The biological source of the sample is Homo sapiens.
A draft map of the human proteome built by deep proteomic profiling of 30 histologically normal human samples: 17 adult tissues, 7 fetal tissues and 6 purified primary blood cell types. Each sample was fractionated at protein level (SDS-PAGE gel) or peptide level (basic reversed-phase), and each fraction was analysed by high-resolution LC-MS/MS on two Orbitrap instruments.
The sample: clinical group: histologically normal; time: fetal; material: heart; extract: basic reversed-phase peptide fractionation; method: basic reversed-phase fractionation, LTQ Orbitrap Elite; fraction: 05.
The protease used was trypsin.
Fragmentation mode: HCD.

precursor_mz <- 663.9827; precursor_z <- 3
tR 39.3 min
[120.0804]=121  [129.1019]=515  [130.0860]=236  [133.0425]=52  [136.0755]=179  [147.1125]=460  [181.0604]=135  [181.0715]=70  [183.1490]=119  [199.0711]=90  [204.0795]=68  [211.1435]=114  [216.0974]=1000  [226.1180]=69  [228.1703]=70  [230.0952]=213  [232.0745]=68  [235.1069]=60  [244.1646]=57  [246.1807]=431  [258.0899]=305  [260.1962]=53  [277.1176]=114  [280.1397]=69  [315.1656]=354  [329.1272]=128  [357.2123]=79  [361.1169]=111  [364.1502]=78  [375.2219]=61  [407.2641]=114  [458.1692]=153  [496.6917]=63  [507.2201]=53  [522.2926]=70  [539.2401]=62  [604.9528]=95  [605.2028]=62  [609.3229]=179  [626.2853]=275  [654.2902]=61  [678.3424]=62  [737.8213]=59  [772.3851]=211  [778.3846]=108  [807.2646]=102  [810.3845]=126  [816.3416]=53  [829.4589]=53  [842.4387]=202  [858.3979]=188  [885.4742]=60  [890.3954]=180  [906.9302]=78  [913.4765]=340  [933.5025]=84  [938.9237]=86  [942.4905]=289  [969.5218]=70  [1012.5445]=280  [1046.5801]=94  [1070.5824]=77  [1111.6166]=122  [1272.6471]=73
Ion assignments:
147.1125,y1
246.1807,y2
375.2219,y3
522.2926,y4
609.3229,y5
772.3851,y6
885.4742,y7
942.4905,y8
1070.5824,y9
1272.6471,y11
810.3845,y14++
890.3954,y15++
938.9237,y16++
626.2853,y16+++
211.1435,b2
129.1019,y1-H2O
130.0860,y1-NH3
228.1703,y2-H2O
357.2123,y3-H2O
778.3846,y14-CH4SO++
858.3979,y15-CH4SO++
906.9302,y16-CH4SO++
654.2902,b6-CH4SO
183.1490,a2
329.1272,internal PC[+57.0215]A
361.1169,internal C[+57.0215]AE
364.1502,internal SFE
458.1692,internal PC[+57.0215]AE
605.2028,internal PC[+57.0215]AEM[+15.9949]
120.0804,imm(F)
133.0425,imm(C(cam))
136.0755,imm(Y)
Peptide: IPC[+57.0215]AEM[+15.9949]SDKGLYSFEVK (0.99)
Formula: C87H136N20O29S2 | Theoretical neutral mass: 1988.9224 Da | Mass error: +2.0 ppm | Explained intensity: 52% | Bond coverage: 13 of 16 | From protein: Titin (TTN, Q8WZ42) | Location: 7631-7647 | Precursor neutral mass: 1988.926 Da